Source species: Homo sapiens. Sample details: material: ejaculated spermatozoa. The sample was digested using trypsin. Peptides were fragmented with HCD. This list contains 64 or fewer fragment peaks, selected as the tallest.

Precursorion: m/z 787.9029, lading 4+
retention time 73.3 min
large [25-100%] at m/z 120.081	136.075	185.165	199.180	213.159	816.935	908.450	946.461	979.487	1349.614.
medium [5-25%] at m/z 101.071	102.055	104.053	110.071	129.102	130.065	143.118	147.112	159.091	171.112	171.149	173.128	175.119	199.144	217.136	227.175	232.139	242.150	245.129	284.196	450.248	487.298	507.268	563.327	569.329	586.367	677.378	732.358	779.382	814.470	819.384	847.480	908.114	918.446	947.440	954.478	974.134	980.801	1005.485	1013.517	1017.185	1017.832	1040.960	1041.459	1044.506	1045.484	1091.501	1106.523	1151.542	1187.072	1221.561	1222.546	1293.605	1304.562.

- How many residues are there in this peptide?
  The peptide has 27 residues.

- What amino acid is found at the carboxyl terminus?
  Arginine, written R.

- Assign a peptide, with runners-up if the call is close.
  VLVDC[+57.0215]ILRDTSEDLRLQC[+57.0215]DAVNLAFGR, probability 0.99

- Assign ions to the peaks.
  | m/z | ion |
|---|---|
| 101.071 | imm Q |
| 102.055 | imm E |
| 120.081 | imm F |
| 143.118 | int AV-CO |
| 171.112 | int AV |
| 175.119 | y1 |
| 185.165 | a2 |
| 199.180 | int IL-CO |
| 213.159 | b2 |
| 227.175 | int IL |
| 232.139 | y2 |
| 242.150 | int LQ |
| 450.248 | y4 |
| 507.268 | y13^3 |
| 563.327 | y5 |
| 677.378 | y6 |
| 779.382 | y20^3 |
| 816.935 | y14^2 |
| 847.480 | y8 |
| 908.114 | y23^3 |
| 908.450 | y23^3+i |
| 946.461 | y24^3 |
| 979.487 | y25^3 |
| 1017.185 | y26^3 |
| 1151.542 | b19^2 |
| 1187.072 | b20^2 |

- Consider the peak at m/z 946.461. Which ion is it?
  Assignment for m/z 946.461: y24^3, i.e. the last 24 residues (DCILRDTSEDLRLQCDAVNLAFGR), charge 3+.